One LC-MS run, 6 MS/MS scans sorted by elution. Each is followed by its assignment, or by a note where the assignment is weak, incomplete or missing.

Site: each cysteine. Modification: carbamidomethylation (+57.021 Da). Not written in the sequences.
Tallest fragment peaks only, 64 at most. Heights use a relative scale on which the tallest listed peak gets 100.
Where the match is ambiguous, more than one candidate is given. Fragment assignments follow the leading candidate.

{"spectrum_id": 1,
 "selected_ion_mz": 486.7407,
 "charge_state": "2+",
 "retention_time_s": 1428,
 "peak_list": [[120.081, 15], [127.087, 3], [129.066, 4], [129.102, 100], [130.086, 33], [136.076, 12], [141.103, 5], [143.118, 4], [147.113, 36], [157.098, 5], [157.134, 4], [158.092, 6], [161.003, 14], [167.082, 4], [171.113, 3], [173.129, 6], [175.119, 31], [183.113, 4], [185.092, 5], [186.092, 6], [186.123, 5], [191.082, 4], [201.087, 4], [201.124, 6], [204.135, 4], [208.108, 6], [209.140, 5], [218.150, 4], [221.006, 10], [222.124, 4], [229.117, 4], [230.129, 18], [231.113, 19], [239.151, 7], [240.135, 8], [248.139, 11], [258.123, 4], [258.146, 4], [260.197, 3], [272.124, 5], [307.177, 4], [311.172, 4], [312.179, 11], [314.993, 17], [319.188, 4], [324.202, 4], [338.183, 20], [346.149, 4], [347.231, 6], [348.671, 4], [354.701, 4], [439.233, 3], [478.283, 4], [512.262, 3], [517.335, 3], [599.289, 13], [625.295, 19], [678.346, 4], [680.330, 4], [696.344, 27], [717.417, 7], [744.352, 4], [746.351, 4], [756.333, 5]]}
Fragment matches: 175.12 = y1, 696.34 = y6, 120.08 = F immonium, 599.29 = y5, 248.14 = a2, 312.18 = y2, 158.09 = y1-NH3, 348.67 = y6^2, 258.12 = b2-H2O, 512.26 = y4
Top hit: QFPSAEHR selected as M+1
Estimated probability: 98%
Other candidates: none

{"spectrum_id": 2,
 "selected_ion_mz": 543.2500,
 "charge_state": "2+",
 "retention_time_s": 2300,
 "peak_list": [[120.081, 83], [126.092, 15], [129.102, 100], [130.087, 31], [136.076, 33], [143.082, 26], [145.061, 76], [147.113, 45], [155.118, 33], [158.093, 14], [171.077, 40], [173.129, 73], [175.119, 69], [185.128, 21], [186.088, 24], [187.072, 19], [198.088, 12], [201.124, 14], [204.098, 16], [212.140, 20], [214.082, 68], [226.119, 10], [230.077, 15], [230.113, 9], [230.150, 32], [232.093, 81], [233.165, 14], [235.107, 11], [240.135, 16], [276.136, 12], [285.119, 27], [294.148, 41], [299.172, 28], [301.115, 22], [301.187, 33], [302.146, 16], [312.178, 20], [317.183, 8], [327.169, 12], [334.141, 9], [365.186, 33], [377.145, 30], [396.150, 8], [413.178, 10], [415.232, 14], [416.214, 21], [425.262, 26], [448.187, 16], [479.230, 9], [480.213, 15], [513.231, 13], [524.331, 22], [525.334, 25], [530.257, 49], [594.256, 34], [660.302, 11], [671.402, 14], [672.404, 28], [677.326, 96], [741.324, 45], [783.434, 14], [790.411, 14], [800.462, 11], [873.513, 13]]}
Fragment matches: 129.10 = y1-H2O, 677.33 = y6-CH4SO, 120.08 = F immonium, 232.09 = b3, 145.06 = b2, 214.08 = b3-H2O, 530.26 = y5-CH4SO, 147.11 = y1, 741.32 = y6, 294.15 = y2, 594.26 = y5, 365.19 = y3, 301.19 = y3-CH4SO, 230.15 = y2-CH4SO, 130.09 = y1-NH3, 377.15 = int FNN(deam), 301.12 = int NN(deam)A, 416.21 = y4-CH4SO, 204.10 = a3, 480.21 = y4, 790.41 = y7-CH4SO, 327.17 = b4-H2O, 276.14 = y2-H2O
Top hit: SGSLFNN(deam)AM(ox)K
Estimated probability: 50%
Other candidates: SGSLFN(deam)NAM(ox)K, 45%
Positional isomers that this scan does not fully resolve.

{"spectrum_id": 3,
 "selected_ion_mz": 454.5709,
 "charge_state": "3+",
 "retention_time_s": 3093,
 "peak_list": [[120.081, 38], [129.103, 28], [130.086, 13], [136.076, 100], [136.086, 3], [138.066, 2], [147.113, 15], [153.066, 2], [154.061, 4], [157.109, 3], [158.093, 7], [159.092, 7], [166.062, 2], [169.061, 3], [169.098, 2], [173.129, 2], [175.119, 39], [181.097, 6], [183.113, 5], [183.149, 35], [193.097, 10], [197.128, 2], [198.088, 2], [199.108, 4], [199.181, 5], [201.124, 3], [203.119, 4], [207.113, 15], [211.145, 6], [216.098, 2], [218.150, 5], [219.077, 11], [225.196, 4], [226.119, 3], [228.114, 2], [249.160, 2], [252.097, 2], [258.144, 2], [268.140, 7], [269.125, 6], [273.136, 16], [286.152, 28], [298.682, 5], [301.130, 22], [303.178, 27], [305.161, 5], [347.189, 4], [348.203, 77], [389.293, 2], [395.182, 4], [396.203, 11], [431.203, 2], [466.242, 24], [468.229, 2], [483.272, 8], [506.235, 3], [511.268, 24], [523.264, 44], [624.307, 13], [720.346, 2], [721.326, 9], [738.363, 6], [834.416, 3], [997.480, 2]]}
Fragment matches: 136.08 = Y immonium, 348.20 = b3, 523.26 = y4, 175.12 = y1, 183.15 = a2, 286.15 = y2-NH3, 303.18 = y2, 511.27 = b4, 466.24 = y3, 301.13 = int HY, 273.14 = int HY-CO, 624.31 = y5, 721.33 = y6-NH3, 483.27 = a4, 158.09 = y1-NH3, 211.15 = b2, 834.42 = y7-NH3, 506.24 = y4-NH3, 157.11 = y1-H2O, 216.10 = int NT, 720.35 = y6-H2O, 198.09 = int NT-H2O, 997.48 = y8-NH3
Top hit: (+26)-AIHYLNTGYQR
Estimated probability: 90%
Other candidates: none

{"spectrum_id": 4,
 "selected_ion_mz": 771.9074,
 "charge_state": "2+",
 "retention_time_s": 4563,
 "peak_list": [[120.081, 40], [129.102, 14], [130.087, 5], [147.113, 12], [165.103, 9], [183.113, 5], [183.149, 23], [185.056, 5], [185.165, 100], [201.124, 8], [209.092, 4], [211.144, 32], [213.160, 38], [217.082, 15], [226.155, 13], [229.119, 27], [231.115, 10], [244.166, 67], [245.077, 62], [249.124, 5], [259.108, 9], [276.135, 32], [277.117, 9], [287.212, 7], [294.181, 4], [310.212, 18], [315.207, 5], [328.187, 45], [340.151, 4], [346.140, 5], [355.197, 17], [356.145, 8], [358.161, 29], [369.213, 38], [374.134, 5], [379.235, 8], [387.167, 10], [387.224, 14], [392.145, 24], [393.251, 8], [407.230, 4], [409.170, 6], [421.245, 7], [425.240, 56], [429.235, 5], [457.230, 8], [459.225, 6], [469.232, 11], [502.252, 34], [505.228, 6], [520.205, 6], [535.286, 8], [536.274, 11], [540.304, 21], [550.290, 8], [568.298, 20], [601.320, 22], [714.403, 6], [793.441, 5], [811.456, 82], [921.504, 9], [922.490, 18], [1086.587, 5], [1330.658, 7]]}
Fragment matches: 185.17 = a2, 811.46 = y7, 244.17 = y2, 245.08 = int DE, 425.24 = int PLVD, 328.19 = b3, 120.08 = F immonium, 213.16 = b2, 369.21 = y3-H2O, 502.25 = y4, 276.14 = int FQ, 211.14 = int PL, 358.16 = int LDE, 229.12 = int LD, 392.15 = int DEF, 183.15 = int PL-CO, 601.32 = y5, 568.30 = int PLVDE(me), 922.49 = y8-NH3, 310.21 = int PLV, 217.08 = int DE-CO, 129.10 = y1-H2O, 387.22 = y3, 226.16 = y2-H2O, 147.11 = y1, 921.50 = y8-H2O, 259.11 = int EF-H2O, 277.12 = int EF, 535.29 = y9-NH3^2, 457.23 = b4, 201.12 = int LD-CO, 356.15 = int DE(me)P, 1330.66 = y11, 714.40 = y6, 520.21 = int DEFQ, 505.23 = int LDEF, 130.09 = y1-NH3, 429.24 = a4, 374.13 = int DEF-H2O, 1086.59 = y9, 249.12 = int EF-CO, 793.44 = y7-H2O, 340.15 = int LDE-H2O
Top hit: VLDEFQPLVDE(me)PK
Estimated probability: 90%
Other candidates: none

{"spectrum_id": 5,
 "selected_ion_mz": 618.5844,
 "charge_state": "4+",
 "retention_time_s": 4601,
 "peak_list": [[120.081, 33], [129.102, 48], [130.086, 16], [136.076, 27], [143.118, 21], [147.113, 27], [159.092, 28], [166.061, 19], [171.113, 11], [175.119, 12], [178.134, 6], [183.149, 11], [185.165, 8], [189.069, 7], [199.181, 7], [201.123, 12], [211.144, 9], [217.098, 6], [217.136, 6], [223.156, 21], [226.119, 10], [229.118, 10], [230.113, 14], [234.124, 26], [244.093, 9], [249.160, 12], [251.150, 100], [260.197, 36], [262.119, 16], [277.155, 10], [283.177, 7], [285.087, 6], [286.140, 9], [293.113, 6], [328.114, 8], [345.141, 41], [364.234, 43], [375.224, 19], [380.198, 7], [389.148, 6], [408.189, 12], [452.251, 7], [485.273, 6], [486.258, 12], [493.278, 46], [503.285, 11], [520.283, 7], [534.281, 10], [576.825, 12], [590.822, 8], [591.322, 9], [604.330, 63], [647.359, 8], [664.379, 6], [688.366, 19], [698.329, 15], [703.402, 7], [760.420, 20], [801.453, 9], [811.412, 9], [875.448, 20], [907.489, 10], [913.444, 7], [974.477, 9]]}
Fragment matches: 251.15 = b2, 604.33 = y5, 129.10 = y1-H2O, 493.28 = b4, 364.23 = b3, 345.14 = int TQD, 260.20 = y2, 147.11 = y1, 136.08 = Y immonium, 143.12 = int GL-CO, 223.16 = a2, 760.42 = y7, 875.45 = y8, 688.37 = int PGKEYL, 375.22 = y3, 130.09 = y1-NH3, 230.11 = int TQ, 201.12 = int VT, 249.16 = int YL-CO, 486.26 = y4-NH3, 503.29 = y4, 171.11 = int GL, 277.16 = int YL, 229.12 = int LD, 534.28 = b9^2, 591.32 = b10^2 13C, 286.14 = int GLD, 244.09 = int QD, 590.82 = b10^2, 189.07 = int MG, 283.18 = int PGK, 703.40 = y6, 293.11 = int EY, 485.27 = y4-H2O
Top hit: LHLEPGKEYLIMGLDGVTQDLK selected as M+2
Estimated probability: 99%
Other candidates: none

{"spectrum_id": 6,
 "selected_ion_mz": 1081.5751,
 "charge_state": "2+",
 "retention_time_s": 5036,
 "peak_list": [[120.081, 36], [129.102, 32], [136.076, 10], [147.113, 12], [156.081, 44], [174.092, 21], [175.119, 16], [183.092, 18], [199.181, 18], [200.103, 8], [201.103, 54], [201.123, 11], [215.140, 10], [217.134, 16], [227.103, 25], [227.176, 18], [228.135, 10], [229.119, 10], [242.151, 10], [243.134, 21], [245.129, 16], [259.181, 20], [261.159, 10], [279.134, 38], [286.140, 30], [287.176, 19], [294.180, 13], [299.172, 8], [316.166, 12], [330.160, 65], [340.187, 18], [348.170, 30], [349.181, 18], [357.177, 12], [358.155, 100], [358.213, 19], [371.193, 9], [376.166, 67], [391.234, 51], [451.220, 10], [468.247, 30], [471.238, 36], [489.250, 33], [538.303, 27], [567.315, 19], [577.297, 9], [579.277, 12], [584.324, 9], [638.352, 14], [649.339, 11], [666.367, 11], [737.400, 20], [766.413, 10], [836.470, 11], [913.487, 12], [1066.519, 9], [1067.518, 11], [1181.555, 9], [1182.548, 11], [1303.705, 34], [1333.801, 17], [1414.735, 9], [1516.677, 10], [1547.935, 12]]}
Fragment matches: 358.16 = b2-H2O, 376.17 = b2, 201.10 = a1, 391.23 = y3, 471.24 = b3-H2O, 120.08 = F immonium, 1303.71 = y11, 489.25 = b3, 129.10 = y1-H2O, 468.25 = int LEQP, 348.17 = a2, 538.30 = y4, 227.10 = int PE, 243.13 = int LE, 737.40 = y6, 567.32 = int PEIQV, 199.18 = int LL-CO, 340.19 = int PEI, 227.18 = int LL, 245.13 = int FP, 217.13 = int FP-CO, 638.35 = int PEIQVA, 294.18 = y2, 147.11 = y1, 649.34 = y5-NH3, 1067.52 = b8-H2O, 666.37 = y5, 836.47 = y7, 242.15 = int IQ, 261.16 = int FL, 228.14 = int QV, 215.14 = int LE-CO, 584.32 = b4-H2O, 1414.74 = y12-NH3, 371.19 = int LEQ, 299.17 = int QVA, 200.10 = int AQ
Top hit: (ac)-WFLLEQPEIQVAQFPFK
Estimated probability: 85%
Other candidates: none

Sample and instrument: Enzyme: trypsin. The mass spectrometer used was Q Exactive, with HCD as the fragmentation method.